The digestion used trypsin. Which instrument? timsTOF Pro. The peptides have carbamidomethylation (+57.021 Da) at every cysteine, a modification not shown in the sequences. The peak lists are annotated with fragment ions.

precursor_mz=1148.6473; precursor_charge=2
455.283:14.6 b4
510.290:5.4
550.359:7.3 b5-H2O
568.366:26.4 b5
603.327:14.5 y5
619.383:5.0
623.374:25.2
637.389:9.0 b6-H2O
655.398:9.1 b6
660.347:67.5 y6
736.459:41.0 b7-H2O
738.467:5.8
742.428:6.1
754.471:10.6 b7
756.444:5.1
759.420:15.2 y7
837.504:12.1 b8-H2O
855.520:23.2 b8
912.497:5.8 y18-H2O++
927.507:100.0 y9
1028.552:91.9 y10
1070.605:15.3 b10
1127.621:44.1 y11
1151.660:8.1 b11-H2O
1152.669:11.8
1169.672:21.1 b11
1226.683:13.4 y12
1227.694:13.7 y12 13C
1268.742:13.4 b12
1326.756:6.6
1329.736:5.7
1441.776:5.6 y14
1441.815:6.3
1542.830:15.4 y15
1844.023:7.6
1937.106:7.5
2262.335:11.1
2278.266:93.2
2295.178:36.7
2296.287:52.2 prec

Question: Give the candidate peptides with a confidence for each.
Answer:
#1 ELVLLSVTNTVVTPAVGPMISR (0.99)